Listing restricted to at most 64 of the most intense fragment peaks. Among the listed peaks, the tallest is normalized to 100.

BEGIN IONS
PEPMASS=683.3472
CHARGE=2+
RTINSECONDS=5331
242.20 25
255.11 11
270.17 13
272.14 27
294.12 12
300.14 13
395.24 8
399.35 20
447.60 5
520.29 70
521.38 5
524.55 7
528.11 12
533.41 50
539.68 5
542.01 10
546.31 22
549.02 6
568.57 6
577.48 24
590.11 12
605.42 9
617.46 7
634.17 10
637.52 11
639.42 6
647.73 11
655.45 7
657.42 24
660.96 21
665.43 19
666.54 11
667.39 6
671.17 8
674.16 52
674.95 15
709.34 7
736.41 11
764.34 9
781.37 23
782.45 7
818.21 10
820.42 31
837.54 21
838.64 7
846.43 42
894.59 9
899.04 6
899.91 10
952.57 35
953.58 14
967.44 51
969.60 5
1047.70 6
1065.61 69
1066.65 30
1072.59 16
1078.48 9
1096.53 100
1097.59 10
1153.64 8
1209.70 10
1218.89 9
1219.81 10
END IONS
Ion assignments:
mz,ion
242.20,a2
270.17,b2
294.12,y2
399.35,b3
520.29,y4
521.38,y4 iso1
546.31,b4
549.02,y8++
605.42,y9++
639.42,y5-H2O
657.42,y5
674.16,parent-H2O++
709.34,b5
820.42,y6
846.43,b6
967.44,y7
1072.59,b8
1078.48,y8-H2O
1096.53,y8
1097.59,y8 iso1
1209.70,y9
Potential peptides:
- (+57.02)-VLEFYHPEFK [85%]
Chemical formula: C67H92N14O17 | Monoisotopic mass: 1364.6765 Da | Mass error: +2.5 ppm | Cleavages seen: 7 of 9 | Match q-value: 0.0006 | Precursor neutral mass: 1364.680 Da

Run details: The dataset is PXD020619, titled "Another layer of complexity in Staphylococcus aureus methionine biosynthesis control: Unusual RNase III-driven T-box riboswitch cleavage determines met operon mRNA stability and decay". Sample origin: Staphylococcus aureus subsp. aureus str. Newman. Conditions of this sample: strain: Newman; material: cells; medium: chemically defined medium without methionine; treatment: methionine addition after methionine deprivation; dose: 10 mM methionine; time: 240 min after methionine addition; method: Orbitrap Elite, label-free. The proteins underwent trypsin digestion. Dissociation method: CID. MS2 resolution: low (0.5 m/z tolerance).